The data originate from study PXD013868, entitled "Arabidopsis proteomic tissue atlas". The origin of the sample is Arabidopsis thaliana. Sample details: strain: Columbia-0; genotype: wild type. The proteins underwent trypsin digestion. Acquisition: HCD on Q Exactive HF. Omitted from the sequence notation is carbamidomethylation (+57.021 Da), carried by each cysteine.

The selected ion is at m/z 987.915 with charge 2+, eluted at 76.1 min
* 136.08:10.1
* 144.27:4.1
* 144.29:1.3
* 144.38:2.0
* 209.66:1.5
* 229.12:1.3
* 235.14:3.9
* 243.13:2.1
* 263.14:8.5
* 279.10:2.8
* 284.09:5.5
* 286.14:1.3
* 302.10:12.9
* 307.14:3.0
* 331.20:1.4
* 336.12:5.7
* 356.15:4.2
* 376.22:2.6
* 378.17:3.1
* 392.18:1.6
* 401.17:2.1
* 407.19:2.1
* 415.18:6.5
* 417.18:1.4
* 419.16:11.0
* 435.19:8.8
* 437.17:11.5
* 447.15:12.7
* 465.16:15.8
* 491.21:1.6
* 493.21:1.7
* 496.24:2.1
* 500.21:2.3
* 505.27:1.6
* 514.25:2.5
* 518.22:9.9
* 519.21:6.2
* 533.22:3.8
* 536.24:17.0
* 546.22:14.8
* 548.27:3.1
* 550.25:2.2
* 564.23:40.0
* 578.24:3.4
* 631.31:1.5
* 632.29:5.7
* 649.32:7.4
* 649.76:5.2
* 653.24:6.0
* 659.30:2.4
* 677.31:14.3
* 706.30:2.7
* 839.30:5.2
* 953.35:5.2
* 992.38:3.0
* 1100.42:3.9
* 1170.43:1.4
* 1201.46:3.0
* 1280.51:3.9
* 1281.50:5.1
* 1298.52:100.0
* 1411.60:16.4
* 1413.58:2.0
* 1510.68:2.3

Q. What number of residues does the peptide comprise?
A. Peptide length = 17 residues.

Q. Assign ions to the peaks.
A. 136.08 (immonium Y), 235.14 (int. YV-CO), 263.14 (int. YV), 279.10 (int. DY), 284.09 (b3-H2O), 302.10 (b3), 307.14 (y2), 336.12 (int. GDY), 376.22 (int. YVI), 378.17 (int. DYV), 419.16 (y3-NH3), 435.19 (int. GDYV), 437.17 (a4), 447.15 (b4-H2O), 465.16 (b4), 493.21 (y4), 536.24 (a5), 546.22 (b5-H2O), 564.23 (b5), 649.32 (a6), 649.76 (y11 2+), 653.24 (y5), 659.30 (b6-H2O), 677.31 (b6), 706.30 (y12 2+), 839.30 (y7), 953.35 (y8), 1100.42 (y9), 1201.46 (y10), 1280.51 (y11-H2O), 1281.50 (y11-NH3), 1298.52 (y11), 1411.60 (y12)

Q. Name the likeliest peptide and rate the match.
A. EGDYVIPTFNGECGECK [confident]

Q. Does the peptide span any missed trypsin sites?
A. There are none.

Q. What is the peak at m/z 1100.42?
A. The ion at m/z 1100.42 is y9, corresponding to the last 9 residues (FNGECGECK), charge 1+.